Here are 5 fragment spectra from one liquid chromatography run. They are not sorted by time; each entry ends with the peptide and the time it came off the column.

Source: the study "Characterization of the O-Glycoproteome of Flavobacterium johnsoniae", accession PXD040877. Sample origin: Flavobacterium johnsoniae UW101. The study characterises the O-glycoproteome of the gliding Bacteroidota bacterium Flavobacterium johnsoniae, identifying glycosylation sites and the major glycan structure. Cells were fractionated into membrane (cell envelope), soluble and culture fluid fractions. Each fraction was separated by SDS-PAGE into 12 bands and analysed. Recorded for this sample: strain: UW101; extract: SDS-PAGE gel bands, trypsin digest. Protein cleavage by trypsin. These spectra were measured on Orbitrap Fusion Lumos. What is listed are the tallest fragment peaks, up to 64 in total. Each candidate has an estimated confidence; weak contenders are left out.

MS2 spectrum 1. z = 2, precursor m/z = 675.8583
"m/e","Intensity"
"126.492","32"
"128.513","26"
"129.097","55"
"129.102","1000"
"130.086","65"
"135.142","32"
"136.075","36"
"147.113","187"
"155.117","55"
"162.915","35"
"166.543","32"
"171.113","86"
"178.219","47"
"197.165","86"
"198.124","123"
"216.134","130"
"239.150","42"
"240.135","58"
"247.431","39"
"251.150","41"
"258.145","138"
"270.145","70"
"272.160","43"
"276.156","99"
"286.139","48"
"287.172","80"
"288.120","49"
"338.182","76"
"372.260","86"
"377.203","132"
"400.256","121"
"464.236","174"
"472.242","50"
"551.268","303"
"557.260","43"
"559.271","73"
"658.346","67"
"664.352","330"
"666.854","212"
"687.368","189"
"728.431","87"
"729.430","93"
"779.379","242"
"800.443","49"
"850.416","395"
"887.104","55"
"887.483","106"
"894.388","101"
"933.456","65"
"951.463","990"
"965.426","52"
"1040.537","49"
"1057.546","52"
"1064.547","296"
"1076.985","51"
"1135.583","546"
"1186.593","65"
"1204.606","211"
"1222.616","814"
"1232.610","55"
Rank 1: KSALTADISSTEK - confident
Fragment annotation: 147.113 y1 | 276.156 y2 | 377.203 y3 | 464.236 y4 | 551.268 y5 | 664.352 y6 | 779.379 y7 | 850.416 y8 | 951.463 y9 | 1064.547 y10 | 1135.583 y11 | 1222.616 y12 | 216.134 b2 | 287.172 b3 | 400.256 b4 | 687.368 b7 | 887.483 b9 | 1204.606 b12 | 129.102 y1-H2O | 130.086 y1-NH3 | 258.145 y2-H2O | 933.456 y9-H2O | 198.124 b2-H2O | 270.145 b3-NH3 | 1057.546 b11-H2O | 1186.593 b12-H2O | 372.260 a4 | 666.854 precursor-H2O^2 | 272.160 internal-SAL | 288.120 internal-TAD
Eluted at 22.4 min

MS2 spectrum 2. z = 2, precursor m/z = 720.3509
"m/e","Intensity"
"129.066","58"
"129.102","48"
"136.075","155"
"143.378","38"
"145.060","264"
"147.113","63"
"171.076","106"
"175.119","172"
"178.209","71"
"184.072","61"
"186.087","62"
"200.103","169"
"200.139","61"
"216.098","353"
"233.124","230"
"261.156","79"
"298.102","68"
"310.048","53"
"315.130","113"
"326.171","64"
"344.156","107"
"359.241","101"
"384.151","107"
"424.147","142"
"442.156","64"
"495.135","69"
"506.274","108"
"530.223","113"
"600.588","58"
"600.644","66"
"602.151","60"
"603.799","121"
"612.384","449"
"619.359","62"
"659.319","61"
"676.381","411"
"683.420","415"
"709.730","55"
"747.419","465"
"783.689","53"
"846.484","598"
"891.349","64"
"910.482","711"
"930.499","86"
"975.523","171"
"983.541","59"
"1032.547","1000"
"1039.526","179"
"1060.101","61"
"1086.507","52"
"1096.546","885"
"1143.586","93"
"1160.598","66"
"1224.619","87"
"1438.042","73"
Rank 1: SGAQGEYAGLM(ox)AIR - confident
Fragment annotation: 175.119 y1 | 359.241 y3 | 506.274 y4 | 619.359 y5 | 676.381 y6 | 747.419 y7 | 910.482 y8 | 1039.526 y9 | 1096.546 y10 | 145.060 b2 | 216.098 b3 | 344.156 b4 | 530.223 b6 | 612.384 y6-CH4SO | 683.420 y7-CH4SO | 846.484 y8-CH4SO | 975.523 y9-CH4SO | 1032.547 y10-CH4SO | 1160.598 y11-CH4SO | 603.799 y11-H2O^2 | 384.151 b5-NH3 | 129.066 internal-GA | 186.087 internal-QG | 200.103 internal-AQ | 315.130 internal-QGE | 136.075 immonium Y
Eluted at 29.7 min

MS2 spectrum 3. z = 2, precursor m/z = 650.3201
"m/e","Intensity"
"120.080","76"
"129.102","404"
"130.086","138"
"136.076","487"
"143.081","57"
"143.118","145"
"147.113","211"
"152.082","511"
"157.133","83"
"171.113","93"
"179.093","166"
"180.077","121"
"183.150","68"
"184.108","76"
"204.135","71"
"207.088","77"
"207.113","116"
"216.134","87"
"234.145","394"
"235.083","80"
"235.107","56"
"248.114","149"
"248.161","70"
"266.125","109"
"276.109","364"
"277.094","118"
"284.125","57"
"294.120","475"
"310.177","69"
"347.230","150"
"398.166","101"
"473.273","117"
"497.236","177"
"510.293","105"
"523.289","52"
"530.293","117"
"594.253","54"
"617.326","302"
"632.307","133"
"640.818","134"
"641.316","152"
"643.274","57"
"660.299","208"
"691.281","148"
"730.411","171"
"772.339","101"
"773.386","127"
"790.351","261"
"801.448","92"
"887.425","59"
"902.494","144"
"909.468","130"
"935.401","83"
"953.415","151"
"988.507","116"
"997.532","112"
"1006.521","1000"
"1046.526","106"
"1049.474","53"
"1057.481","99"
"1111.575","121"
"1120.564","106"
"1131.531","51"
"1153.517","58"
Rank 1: (ac)-HNPGENVYISK - probable
Fragment annotation: 147.113 y1 | 234.145 y2 | 347.230 y3 | 510.293 y4 | 909.468 y8 | 1006.521 y9 | 1120.564 y10 | 180.077 b1 | 294.120 b2 | 691.281 b6 | 790.351 b7 | 953.415 b8 | 129.102 y1-H2O | 130.086 y1-NH3 | 216.134 y2-H2O | 988.507 y9-H2O | 276.109 b2-H2O | 277.094 b2-NH3 | 772.339 b7-H2O | 935.401 b8-H2O | 1049.474 b9-NH3 | 152.082 a1 | 266.125 a2 | 641.316 precursor-H2O^2 | 284.125 internal-PGE | 398.166 internal-NPGE | 497.236 internal-PGENV | 660.299 internal-PGENVY | 136.076 immonium Y
Eluted at 24.2 min

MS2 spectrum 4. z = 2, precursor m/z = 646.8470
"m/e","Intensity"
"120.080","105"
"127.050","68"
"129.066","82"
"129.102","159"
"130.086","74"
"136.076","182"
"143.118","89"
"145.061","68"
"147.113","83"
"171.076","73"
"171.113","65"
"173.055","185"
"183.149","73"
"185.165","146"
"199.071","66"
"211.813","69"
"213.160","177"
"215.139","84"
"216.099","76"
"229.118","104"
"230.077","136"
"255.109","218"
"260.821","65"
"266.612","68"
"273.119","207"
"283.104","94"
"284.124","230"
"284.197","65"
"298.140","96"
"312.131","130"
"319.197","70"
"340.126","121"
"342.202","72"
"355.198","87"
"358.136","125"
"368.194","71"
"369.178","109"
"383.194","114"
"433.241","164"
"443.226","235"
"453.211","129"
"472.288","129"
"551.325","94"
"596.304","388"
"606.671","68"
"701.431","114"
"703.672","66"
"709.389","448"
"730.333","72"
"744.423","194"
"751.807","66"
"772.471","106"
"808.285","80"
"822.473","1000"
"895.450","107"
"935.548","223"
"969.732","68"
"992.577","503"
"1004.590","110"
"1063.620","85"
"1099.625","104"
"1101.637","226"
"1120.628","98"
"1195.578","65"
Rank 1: GN(deam)GAGILLYNTAK - probable
Fragment annotation: 147.113 y1 | 319.197 y3 | 433.241 y4 | 596.304 y5 | 709.389 y6 | 355.198 y6^2 | 822.473 y7 | 935.548 y8 | 992.577 y9 | 1063.620 y10 | 1120.628 y11 | 173.055 b2 | 230.077 b3 | 358.136 b5 | 129.102 y1-H2O | 130.086 y1-NH3 | 283.104 b4-H2O | 340.126 b5-H2O | 453.211 b6-H2O | 145.061 a2 | 129.066 internal-GA | 143.118 internal-GI-CO | 171.113 internal-GI | 216.099 internal-NT | 284.197 internal-GIL | 136.076 immonium Y
Eluted at 34.9 min

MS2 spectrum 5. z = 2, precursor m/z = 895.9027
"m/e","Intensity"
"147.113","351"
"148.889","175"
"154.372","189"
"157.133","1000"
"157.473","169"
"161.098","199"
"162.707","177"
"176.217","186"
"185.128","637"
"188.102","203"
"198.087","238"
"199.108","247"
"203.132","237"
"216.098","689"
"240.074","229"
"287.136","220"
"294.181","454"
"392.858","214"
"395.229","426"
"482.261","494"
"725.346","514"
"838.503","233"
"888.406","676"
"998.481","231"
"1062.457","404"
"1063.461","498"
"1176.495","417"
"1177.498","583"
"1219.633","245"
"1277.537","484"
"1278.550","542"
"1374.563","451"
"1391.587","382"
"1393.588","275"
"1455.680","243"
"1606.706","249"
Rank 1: AINTNTNC(pam)YNESTFK - probable
Fragment annotation: 147.113 y1 | 294.181 y2 | 395.229 y3 | 482.261 y4 | 725.346 y6 | 888.406 y7 | 1062.457 y8 | 1176.495 y9 | 1277.537 y10 | 1391.587 y11 | 185.128 b2 | 1374.563 y11-NH3 | 157.133 a2 | 188.102 internal-NT-CO | 198.087 internal-NT-H2O | 216.098 internal-NT | 1063.461 y8 13C | 1177.498 y9 13C | 1278.550 y10 13C
Eluted at 26.7 min